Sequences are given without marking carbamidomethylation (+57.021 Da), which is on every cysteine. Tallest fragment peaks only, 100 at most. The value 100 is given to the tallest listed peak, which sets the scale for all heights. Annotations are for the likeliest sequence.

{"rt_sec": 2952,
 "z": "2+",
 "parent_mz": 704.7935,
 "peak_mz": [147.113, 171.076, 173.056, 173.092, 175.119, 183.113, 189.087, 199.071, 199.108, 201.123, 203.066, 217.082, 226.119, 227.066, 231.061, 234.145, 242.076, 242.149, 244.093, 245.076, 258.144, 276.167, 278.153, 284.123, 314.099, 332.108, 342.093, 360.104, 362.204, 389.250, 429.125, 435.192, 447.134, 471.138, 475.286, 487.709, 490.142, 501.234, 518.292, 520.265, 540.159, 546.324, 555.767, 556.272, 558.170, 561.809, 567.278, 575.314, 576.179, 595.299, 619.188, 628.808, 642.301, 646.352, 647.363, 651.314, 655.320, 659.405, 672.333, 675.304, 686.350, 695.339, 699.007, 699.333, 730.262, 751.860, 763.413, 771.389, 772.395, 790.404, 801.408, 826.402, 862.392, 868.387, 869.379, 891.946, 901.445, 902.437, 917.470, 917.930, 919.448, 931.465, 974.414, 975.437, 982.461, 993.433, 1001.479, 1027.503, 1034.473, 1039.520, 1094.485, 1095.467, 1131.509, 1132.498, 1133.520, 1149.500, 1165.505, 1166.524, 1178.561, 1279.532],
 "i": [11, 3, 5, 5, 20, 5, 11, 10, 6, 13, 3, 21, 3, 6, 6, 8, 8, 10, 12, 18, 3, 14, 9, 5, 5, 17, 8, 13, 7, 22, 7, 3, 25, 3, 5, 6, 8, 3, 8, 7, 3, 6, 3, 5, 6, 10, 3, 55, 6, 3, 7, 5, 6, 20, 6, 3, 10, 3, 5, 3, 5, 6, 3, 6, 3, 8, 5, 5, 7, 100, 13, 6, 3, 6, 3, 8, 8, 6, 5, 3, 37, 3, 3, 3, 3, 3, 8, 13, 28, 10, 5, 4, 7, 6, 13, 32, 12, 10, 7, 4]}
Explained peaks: 175.119 [y1]; 189.087 [internal ES-CO]; 199.071 [internal ES-H2O]; 203.066 [internal DD-CO]; 217.082 [internal ES]; 227.066 [internal ED-H2O]; 231.061 [internal DD]; 242.076 [b2-H2O]; 245.076 [internal ED]; 276.167 [y2]; 314.099 [internal DES-H2O]; 332.108 [internal DES]; 342.093 [internal EDD-H2O]; 360.104 [internal EDD]; 389.250 [y3]; 447.134 [internal DDES]; 490.142 [b4]; 518.292 [y4]; 575.314 [y5]; 619.188 [b5]; 646.352 [y6]; 686.350 [y7-NH3]; 772.395 [y8-H2O]; 790.404 [y8]; 901.445 [y9-H2O]; 919.448 [y9]; 1034.473 [y10]; 1149.500 [y11]
Best match: [Carbamyl]-SEDDESGAGELTR (prob. 99%)
Monoisotopic mass: 1407.5750 Da
Precursor mass error: -1.8 ppm
Backbone bonds with an ion: 10 of 12
Observed mass: 1407.572 Da
Residues the ladder does not order: S1-E2, S6-G7

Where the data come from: The analysed material came from Homo sapiens. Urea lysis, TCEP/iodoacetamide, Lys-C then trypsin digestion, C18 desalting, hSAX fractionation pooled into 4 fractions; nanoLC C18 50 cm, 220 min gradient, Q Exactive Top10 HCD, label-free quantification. The sample: strain: NB4; material: cells; medium: RPMI-1640; method: label-free nanoLC-MS/MS, Q Exactive, Top10 HCD. The protease here was trypsin. Peptides were fragmented with HCD.